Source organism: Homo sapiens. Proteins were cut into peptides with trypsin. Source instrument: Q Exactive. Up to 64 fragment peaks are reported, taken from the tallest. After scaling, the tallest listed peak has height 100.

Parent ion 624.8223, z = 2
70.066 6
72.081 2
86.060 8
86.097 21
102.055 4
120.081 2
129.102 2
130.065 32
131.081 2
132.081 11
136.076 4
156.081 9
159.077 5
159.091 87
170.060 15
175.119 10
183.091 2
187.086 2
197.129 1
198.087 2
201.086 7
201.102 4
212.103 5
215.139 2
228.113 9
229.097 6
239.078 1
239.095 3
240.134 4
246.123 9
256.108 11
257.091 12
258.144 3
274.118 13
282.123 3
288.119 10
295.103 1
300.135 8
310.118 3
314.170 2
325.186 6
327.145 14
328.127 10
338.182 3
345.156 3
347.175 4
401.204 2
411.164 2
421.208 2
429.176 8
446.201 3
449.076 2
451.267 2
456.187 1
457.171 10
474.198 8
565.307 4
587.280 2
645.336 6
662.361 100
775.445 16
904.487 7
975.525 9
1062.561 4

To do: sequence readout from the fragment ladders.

A neutral mass of 1247.630 Da follows from the precursor at m/z 624.8223 with charge 2+.

y ions: C-terminus first, starting mass water plus a proton (19.018):
y1 175.119: +156.101 = R
y2 338.182: +163.063 = Y
y3 451.267: +113.085 = L/I
y4 565.307: +114.040 = N
y5 662.361: +97.054 = P
y6 775.445: +113.084 = L/I
y7 904.487: +129.042 = E
y8 975.525: +71.038 = A
y9 1062.561: +87.036 = S
From the last y ion to the whole peptide (MH+): 186.08 = W

The b series goes from the N-terminus, and its starting value is a proton (1.007):
b2 274.118: +273.111 = a gap that may be S + W (this step gives no order)
b3 345.156: +71.038 = A
b4 474.198: +129.042 = E
b5 587.280: +113.082 = L/I

WSAEIPNLYR is the matched peptide, and its calculated mass is 1247.630 Da. These steps cannot tell L from I.

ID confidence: 99%
Assigned peaks: y5 (662.361), W immonium (159.091), L/I immonium (86.097), y6 (775.445), b3-H2O (327.145), b2 (274.118), b2-H2O (256.108), y1 (175.119), SAE internal (288.119), a2 (246.123), y8 (975.525), b4 (474.198), y7 (904.487), AE internal (201.086), y5-NH3 (645.336), IPN internal (325.186), P immonium (70.066), PN internal (212.103), SA internal (159.077), y4 (565.307), E immonium (102.055), Y immonium (136.076), y9 (1062.561), y2 (338.182), b3 (345.156), a4 (446.201), y3 (451.267), SAEI internal (401.204), AEI internal (314.170), SA-CO internal (131.081), b5 (587.280), b4-H2O (456.187)